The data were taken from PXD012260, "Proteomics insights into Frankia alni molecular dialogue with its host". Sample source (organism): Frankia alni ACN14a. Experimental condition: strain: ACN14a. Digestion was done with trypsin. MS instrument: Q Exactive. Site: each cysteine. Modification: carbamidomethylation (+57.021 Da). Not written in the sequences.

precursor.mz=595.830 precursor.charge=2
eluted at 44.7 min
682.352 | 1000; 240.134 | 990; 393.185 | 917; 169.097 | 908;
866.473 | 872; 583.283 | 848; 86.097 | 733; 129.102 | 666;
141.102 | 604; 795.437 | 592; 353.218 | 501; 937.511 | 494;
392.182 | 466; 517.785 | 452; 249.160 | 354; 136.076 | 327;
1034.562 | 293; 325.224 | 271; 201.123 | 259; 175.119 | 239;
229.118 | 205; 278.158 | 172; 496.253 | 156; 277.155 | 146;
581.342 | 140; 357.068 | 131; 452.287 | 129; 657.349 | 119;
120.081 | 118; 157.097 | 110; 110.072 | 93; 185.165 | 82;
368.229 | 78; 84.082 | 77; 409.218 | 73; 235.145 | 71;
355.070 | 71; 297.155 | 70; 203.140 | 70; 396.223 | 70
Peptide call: GVPAALVSSSFR, probability 99%
PTMs: none; Calculated monoisotopic mass: 1189.6455 Da; Matched intensity: 71%; Bond coverage: 9 of 11; From protein: Hydrolase (FRAAL2861, Q0RLU9); Position in protein: 168-179; Residues whose order the peaks leave open: G1-V2, S10-F11
Ion assignments: 86.097 -> immonium L/I; 120.081 -> immonium F; 129.102 -> a2; 141.102 -> int. PA-CO; 157.097 -> b2; 169.097 -> int. PA; 175.119 -> y1; 240.134 -> int. PAA; 353.218 -> int. PAAL; 368.229 -> a5; 396.223 -> b5; 409.218 -> y3; 452.287 -> int. PAALV; 496.253 -> y4; 517.785 -> y10^2; 583.283 -> y5; 682.352 -> y6; 795.437 -> y7; 866.473 -> y8; 937.511 -> y9; 1034.562 -> y10